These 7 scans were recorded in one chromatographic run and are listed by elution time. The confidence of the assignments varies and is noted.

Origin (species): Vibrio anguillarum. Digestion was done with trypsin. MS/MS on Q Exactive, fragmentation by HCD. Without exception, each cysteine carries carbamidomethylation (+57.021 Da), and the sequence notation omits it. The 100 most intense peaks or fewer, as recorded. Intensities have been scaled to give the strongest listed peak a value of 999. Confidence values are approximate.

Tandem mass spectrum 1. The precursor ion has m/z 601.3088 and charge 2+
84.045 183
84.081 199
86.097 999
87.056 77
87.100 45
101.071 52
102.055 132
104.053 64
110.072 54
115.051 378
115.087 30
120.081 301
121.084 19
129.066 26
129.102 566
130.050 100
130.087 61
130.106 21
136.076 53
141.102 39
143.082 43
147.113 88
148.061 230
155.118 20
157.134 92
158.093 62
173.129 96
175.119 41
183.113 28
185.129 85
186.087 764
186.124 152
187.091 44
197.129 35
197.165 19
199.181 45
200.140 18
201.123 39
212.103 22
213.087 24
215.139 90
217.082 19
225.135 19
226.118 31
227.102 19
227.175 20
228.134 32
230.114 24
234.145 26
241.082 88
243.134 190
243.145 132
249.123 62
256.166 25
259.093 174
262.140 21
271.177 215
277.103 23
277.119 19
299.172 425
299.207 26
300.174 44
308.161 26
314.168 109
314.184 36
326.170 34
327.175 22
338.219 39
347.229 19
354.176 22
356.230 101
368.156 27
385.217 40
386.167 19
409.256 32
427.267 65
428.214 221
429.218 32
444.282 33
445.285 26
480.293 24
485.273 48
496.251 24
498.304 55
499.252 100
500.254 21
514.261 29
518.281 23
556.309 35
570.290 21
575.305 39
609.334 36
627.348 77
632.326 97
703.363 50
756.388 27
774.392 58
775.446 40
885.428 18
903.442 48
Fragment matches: [(148.061, "y1 +E"), (277.103, "y2 +E"), (518.281, "y4 +KI"), (575.305, "y5 +G"), (632.326, "y6 +G"), (703.363, "y7 +A"), (774.392, "y8 +A"), (903.442, "y9 +E"), (115.051, "b1 +[+43.0058]-A"), (186.087, "b2 +A"), (299.172, "b3 +I"), (428.214, "b4 +E"), (499.252, "b5 +A"), (570.290, "b6 +A"), (130.050, "y1-H2O"), (259.093, "y2-H2O"), (756.388, "y8-H2O"), (885.428, "y9-H2O"), (87.056, "a1"), (158.093, "a2"), (271.177, "a3"), (101.071, "int. AG-CO"), (115.087, "int. AA-CO"), (129.066, "int. AG"), (143.082, "int. AA"), (157.134, "int. AI-CO"), (185.129, "int. AI"), (186.124, "int. GK"), (215.139, "int. IE-CO"), (243.134, "int. IE"), (243.145, "int. GGK"), (299.207, "int. GKI"), (314.184, "int. AGGK"), (356.230, "int. GGKI"), (84.045, "immonium E-H2O"), (84.081, "immonium K-NH3"), (86.097, "immonium L/I"), (102.055, "immonium E"), (87.100, "immonium L/I isotope"), (187.091, "b2 isotope"), (300.174, "b3 isotope"), (429.218, "b4 isotope"), (500.254, "b5 isotope")]
Suggested sequence: [+43.0058]-AAIEAAGGKIEE
How sure: 0.90

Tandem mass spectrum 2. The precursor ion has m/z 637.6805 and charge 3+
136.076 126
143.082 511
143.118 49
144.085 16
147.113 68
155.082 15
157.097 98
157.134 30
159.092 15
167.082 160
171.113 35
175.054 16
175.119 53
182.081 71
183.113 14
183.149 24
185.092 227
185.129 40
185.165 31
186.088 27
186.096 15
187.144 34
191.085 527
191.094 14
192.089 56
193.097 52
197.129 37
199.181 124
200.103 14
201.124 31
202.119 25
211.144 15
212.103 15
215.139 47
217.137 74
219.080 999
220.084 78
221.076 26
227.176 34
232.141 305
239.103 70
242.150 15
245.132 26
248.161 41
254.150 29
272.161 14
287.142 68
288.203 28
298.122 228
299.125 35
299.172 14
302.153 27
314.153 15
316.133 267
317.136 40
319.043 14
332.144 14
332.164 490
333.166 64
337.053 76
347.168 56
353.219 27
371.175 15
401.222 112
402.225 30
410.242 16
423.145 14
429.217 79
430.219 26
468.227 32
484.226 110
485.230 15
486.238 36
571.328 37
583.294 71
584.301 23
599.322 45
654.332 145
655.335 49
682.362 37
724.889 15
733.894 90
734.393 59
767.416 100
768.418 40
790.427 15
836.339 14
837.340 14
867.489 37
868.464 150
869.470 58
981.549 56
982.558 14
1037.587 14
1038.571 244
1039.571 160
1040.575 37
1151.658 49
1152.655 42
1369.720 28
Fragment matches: [(175.119, "y1 +R"), (232.141, "y2 +G"), (347.168, "y3 +N[+0.9840]"), (484.226, "y4 +H"), (583.294, "y5 +V"), (654.332, "y6 +A"), (767.416, "y7 +I"), (868.464, "y8 +T"), (981.549, "y9 +L"), (1038.571, "y10 +G"), (1151.658, "y11 +I"), (1369.720, "y13 +SM"), (733.894, "y14^2+ +P"), (219.080, "b2 +SM"), (332.164, "b3 +I"), (724.889, "y14-H2O^2+"), (314.153, "b3-H2O"), (191.085, "a2"), (143.118, "int. IG-CO"), (157.097, "int. PS-CO"), (157.134, "int. IA-CO"), (167.082, "int. PS-H2O"), (171.113, "int. IG"), (183.149, "int. IP-CO"), (185.092, "int. PS"), (185.129, "int. IA"), (187.144, "int. LT-CO"), (197.129, "int. LT-H2O"), (199.181, "int. II-CO"), (211.144, "int. IP"), (215.139, "int. LT"), (217.137, "int. MI-CO"), (227.176, "int. II"), (245.132, "int. MI"), (254.150, "int. GLT-H2O"), (272.161, "int. GLT"), (298.122, "int. PSM-H2O"), (302.153, "int. MIG"), (316.133, "int. PSM"), (429.217, "int. IPSM"), (486.238, "int. PSMIG"), (599.322, "int. PSMIGL"), (192.089, "a2 isotope"), (220.084, "b2 isotope"), (299.125, "int. PSM-H2O isotope"), (317.136, "int. PSM isotope"), (333.166, "b3 isotope"), (430.219, "int. IPSM isotope"), (485.230, "y4 isotope"), (584.301, "y5 isotope"), (655.335, "y6 isotope"), (734.393, "y14^2+ isotope"), (768.418, "y7 isotope"), (869.470, "y8 isotope"), (982.558, "y9 isotope"), (1039.571, "y10 isotope"), (1040.575, "y10 2nd isotope"), (1152.655, "y11 isotope")]
Suggested sequence: SMIIPSMIGLTIAVHN[+0.9840]GR
How sure: 0.99

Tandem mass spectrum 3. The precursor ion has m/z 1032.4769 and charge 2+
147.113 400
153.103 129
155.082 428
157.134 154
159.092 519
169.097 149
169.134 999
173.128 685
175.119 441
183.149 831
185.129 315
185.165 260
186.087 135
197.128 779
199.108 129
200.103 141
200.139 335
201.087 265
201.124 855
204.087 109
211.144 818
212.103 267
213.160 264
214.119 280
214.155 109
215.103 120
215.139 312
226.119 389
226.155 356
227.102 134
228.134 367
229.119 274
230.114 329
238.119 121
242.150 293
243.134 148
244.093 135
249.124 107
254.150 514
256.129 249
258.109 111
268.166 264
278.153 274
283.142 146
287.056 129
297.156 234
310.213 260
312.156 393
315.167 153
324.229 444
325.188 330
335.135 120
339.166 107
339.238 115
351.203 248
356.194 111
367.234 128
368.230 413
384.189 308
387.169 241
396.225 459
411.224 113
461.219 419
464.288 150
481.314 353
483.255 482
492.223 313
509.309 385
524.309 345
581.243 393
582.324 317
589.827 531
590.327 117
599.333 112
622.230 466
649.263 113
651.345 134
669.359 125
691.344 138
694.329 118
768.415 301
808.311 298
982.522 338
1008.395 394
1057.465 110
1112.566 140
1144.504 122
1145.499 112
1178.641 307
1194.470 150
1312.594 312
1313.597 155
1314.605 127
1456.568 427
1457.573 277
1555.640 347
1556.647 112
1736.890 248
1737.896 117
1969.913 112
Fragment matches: [(147.113, "y1 +K"), (461.219, "y4 +GPC"), (200.103, "b3 +AAG"), (297.156, "b4 +P"), (396.225, "b5 +V"), (509.309, "b6 +L"), (387.169, "y3-NH3"), (368.230, "a5"), (481.314, "a6"), (159.092, "immonium W")]
Suggested sequence: AAGPVLVDFWAEWCGPCK with an M+1 precursor
How sure: 0.35

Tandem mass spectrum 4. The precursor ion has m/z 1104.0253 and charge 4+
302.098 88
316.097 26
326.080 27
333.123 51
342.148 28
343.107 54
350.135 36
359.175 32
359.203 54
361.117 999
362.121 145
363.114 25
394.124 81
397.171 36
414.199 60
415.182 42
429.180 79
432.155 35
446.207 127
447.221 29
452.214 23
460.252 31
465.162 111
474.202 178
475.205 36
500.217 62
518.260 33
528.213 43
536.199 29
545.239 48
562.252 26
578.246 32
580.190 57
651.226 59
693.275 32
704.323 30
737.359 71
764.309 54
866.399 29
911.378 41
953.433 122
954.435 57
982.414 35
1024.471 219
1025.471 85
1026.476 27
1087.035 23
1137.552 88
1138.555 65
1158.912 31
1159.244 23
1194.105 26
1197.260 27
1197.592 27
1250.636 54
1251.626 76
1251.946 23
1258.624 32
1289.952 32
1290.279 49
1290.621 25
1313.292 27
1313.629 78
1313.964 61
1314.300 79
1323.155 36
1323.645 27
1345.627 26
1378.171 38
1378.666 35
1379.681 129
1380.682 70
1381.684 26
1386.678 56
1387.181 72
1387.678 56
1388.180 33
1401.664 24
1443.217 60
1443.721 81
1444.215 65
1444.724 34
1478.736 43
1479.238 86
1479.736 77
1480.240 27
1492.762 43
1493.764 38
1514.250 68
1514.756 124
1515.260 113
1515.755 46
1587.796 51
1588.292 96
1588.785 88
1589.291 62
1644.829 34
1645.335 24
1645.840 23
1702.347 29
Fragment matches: [(359.203, "y3 +SPR"), (460.252, "y4 +T"), (737.359, "y6 +NY"), (866.399, "y7 +E"), (953.433, "y8 +S"), (1024.471, "y9 +A"), (1137.552, "y10 +I"), (1250.636, "y11 +L"), (1379.681, "y12 +E"), (1492.762, "y13 +I"), (1386.678, "y23^2+"), (1443.217, "y24^2+ +I"), (1478.736, "y25^2+ +A"), (1514.250, "y26^2+ +A"), (1587.796, "y27^2+ +F"), (1313.292, "y34^3+"), (361.117, "b3 +DMN"), (474.202, "b4 +I"), (545.239, "b5 +A"), (1313.629, "y22-H2O^2+"), (1378.171, "y23-NH3^2+"), (343.107, "b3-H2O"), (528.213, "b5-NH3"), (333.123, "a3"), (446.207, "a4"), (302.098, "int. DAD"), (350.135, "int. ADY"), (359.175, "int. MNI"), (394.124, "int. DYD"), (414.199, "int. NIAD"), (415.182, "int. DADL"), (447.221, "int. ADLF"), (465.162, "int. ADYD"), (362.121, "b3 isotope"), (475.205, "b4 isotope"), (954.435, "y8 isotope"), (1025.471, "y9 isotope"), (1026.476, "y9 2nd isotope"), (1138.555, "y10 isotope"), (1378.666, "y23-NH3^2+ isotope"), (1380.682, "y12 isotope"), (1381.684, "y12 2nd isotope"), (1387.181, "y23^2+ isotope"), (1387.678, "y23^2+ 2nd isotope"), (1388.180, "y23^2+ 3rd isotope"), (1443.721, "y24^2+ isotope"), (1444.215, "y24^2+ 2nd isotope"), (1444.724, "y24^2+ 3rd isotope"), (1479.238, "y25^2+ isotope"), (1479.736, "y25^2+ 2nd isotope"), (1480.240, "y25^2+ 3rd isotope"), (1493.764, "y13 isotope"), (1514.756, "y26^2+ isotope"), (1515.260, "y26^2+ 2nd isotope"), (1515.755, "y26^2+ 3rd isotope"), (1588.292, "y27^2+ isotope"), (1588.785, "y27^2+ 2nd isotope"), (1589.291, "y27^2+ 3rd isotope")]
Suggested sequence: DMNIADYDADLFAAIQEETLRQEEHIELIASENYTSPR with an M+2 precursor
How sure: 0.99

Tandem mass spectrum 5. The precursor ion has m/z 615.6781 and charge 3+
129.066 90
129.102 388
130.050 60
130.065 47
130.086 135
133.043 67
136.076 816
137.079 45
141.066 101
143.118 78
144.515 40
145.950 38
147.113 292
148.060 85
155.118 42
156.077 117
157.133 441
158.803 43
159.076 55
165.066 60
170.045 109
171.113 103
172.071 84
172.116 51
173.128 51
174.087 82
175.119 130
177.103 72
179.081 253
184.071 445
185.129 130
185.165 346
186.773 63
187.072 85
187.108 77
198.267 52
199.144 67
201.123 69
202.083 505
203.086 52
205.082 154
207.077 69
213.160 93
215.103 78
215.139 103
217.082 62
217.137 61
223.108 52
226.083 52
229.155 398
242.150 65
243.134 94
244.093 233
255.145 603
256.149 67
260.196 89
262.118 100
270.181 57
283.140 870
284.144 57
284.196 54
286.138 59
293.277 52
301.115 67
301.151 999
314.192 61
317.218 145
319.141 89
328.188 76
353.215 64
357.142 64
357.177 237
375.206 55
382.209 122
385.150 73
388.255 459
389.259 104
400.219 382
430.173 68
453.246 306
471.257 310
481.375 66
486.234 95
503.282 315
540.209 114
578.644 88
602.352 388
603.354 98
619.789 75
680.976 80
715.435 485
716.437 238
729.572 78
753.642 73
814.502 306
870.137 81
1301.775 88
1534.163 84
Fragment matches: [(147.113, "y1 +K"), (260.196, "y2 +L"), (317.218, "y3 +G"), (388.255, "y4 +A"), (503.282, "y5 +D"), (602.352, "y6 +V"), (715.435, "y7 +L"), (814.502, "y8 +V"), (202.083, "b2 +[+43.0058]-GT"), (301.151, "b3 +V"), (400.219, "b4 +V"), (471.257, "b5 +A"), (129.102, "y1-H2O"), (130.086, "y1-NH3"), (184.071, "b2-H2O"), (283.140, "b3-H2O"), (382.209, "b4-H2O"), (453.246, "b5-H2O"), (174.087, "a2"), (129.066, "int. AG"), (143.118, "int. VA-CO"), (157.133, "int. AI-CO"), (159.076, "int. DA-CO"), (171.113, "int. VA"), (172.071, "int. NG"), (173.128, "int. TV-CO"), (185.129, "int. AI"), (185.165, "int. VL-CO"), (187.072, "int. DA"), (187.108, "int. VD-CO"), (199.144, "int. VV"), (201.123, "int. TV"), (213.160, "int. VL"), (215.103, "int. VD"), (215.139, "int. IE-CO"), (226.083, "int. EN-H2O"), (242.150, "int. AGL"), (243.134, "int. IE"), (244.093, "int. EN"), (270.181, "int. VVA"), (284.196, "int. VAI"), (286.138, "int. VDA"), (301.115, "int. ENG"), (319.141, "int. NGF"), (328.188, "int. LVD"), (357.177, "int. IEN"), (203.086, "b2 isotope"), (284.144, "b3-H2O isotope"), (389.259, "y4 isotope"), (603.354, "y6 isotope"), (716.437, "y7 isotope")]
Suggested sequence: [+43.0058]-GTVVAIENGFVLVDAGLK
How sure: 0.90

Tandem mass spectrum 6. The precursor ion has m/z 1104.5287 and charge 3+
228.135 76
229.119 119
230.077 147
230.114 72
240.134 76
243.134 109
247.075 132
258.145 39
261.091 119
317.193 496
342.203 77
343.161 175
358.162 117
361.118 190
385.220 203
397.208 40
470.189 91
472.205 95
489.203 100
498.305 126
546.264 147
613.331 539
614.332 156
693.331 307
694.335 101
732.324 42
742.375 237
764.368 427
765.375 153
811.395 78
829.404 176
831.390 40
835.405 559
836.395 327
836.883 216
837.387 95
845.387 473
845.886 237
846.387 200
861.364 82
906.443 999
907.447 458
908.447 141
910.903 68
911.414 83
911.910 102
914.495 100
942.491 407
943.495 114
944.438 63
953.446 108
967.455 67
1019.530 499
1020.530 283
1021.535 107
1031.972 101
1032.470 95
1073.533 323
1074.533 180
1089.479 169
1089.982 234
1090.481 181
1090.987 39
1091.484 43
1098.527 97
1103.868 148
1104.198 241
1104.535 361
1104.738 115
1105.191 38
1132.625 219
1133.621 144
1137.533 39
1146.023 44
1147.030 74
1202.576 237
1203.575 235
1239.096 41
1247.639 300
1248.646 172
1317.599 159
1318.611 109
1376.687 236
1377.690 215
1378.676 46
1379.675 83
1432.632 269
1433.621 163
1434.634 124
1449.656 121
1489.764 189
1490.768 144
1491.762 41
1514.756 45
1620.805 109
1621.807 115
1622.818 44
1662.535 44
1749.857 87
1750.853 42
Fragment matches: [(317.193, "y3 +AAR"), (546.264, "y5 +ND"), (693.331, "y6 +F"), (764.368, "y7 +A"), (835.405, "y8 +A"), (906.443, "y9 +A"), (1019.530, "y10 +I"), (1132.625, "y11 +L"), (1247.639, "y12 +D"), (1376.687, "y13 +E"), (1489.764, "y14 +L"), (1620.805, "y15 +M"), (1749.857, "y16 +E"), (385.220, "b3 +RVE"), (498.305, "b4 +I"), (613.331, "b5 +D"), (742.375, "b6 +E"), (829.404, "b7 +S"), (942.491, "b8 +L"), (1073.533, "b9 +M"), (1202.576, "b10 +E"), (1317.599, "b11 +D"), (1432.632, "b12 +D"), (845.387, "b14^2+ +KE"), (910.903, "b15^2+ +M"), (967.455, "b16^2+ +L"), (1031.972, "b17^2+ +E"), (1089.479, "b18^2+ +D"), (1146.023, "b19^2+ +L"), (811.395, "b7-H2O"), (836.883, "b14-NH3^2+"), (914.495, "a8"), (229.119, "int. VE"), (230.077, "int. ND"), (240.134, "int. KE-H2O"), (243.134, "int. EI"), (258.145, "int. KE"), (261.091, "int. ME"), (342.203, "int. VEI"), (358.162, "int. EID"), (489.203, "int. LMED"), (614.332, "b5 isotope"), (694.335, "y6 isotope"), (765.375, "y7 isotope"), (837.387, "b14-NH3^2+ isotope"), (845.886, "b14^2+ isotope"), (846.387, "b14^2+ 2nd isotope"), (907.447, "y9 isotope"), (908.447, "y9 2nd isotope"), (943.495, "b8 isotope"), (1020.530, "y10 isotope"), (1021.535, "y10 2nd isotope"), (1032.470, "b17^2+ isotope"), (1074.533, "b9 isotope"), (1089.982, "b18^2+ isotope"), (1090.481, "b18^2+ 2nd isotope"), (1090.987, "b18^2+ 3rd isotope"), (1133.621, "y11 isotope"), (1203.575, "b10 isotope"), (1248.646, "y12 isotope"), (1318.611, "b11 isotope"), (1377.690, "y13 isotope"), (1490.768, "y14 isotope"), (1491.762, "y14 2nd isotope"), (1621.807, "y15 isotope"), (1622.818, "y15 2nd isotope"), (1750.853, "y16 isotope")]
Suggested sequence: RVEIDESLMEDDKEMLEDLIAAAFNDAAR with an M+2 precursor
How sure: 0.99

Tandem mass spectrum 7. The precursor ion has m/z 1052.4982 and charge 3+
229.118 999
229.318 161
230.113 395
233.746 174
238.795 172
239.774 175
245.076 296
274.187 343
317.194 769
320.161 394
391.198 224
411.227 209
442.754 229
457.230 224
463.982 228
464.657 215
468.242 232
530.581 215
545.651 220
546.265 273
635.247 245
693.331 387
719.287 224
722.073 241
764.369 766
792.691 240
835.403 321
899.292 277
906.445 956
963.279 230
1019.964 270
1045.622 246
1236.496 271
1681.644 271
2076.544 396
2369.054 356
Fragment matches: [(317.194, "y3 +AAR"), (546.265, "y5 +ND"), (693.331, "y6 +F"), (764.369, "y7 +A"), (835.403, "y8 +A"), (906.445, "y9 +A"), (229.118, "b2 +VE"), (457.230, "b4 +ID")]
Suggested sequence: VEIDESLMEDDKEMLEDLIAAAFNDAAR with an M+2 precursor
How sure: 0.90